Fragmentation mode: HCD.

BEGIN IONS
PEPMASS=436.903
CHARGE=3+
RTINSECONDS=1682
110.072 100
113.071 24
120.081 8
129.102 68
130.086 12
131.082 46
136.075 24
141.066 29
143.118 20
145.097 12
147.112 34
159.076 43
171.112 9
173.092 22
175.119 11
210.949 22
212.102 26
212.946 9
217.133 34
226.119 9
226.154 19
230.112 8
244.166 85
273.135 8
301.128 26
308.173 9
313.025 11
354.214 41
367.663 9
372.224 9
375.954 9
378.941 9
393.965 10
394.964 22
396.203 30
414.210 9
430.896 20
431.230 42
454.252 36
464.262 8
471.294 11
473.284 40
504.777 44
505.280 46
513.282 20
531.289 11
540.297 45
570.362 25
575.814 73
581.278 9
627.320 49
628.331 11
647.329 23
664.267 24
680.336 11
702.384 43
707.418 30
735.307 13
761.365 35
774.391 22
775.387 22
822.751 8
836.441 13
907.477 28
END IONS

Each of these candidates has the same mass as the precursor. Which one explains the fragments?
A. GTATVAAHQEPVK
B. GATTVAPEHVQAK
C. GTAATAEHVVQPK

C. Match counts for b and y ions: 5 for A, 3 for B and 13 for C.

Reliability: confident
Fragment assignments: 110.07 [imm. H], 129.10 [y1-H2O], 130.09 [y1-NH3], 131.08 [a2], 141.07 [b2-H2O], 145.10 [internal TA-CO], 147.11 [y1], 159.08 [b2], 173.09 [internal TA], 212.10 [b3-H2O], 226.12 [internal QP], 226.15 [y2-H2O], 230.11 [b3], 244.17 [y2], 354.21 [y6(2+)], 372.22 [y3], 430.90 [prec-H2O(3+)], 431.23 [prec-NH3(3+)], 454.25 [y8(2+)], 464.26 [internal HVVQ], 471.29 [y4], 504.78 [y9(2+)], 505.28 [y9(2+) isotope], 531.29 [y10-H2O(2+)], 540.30 [y10(2+)], 570.36 [y5], 575.81 [y11(2+)], 707.42 [y6]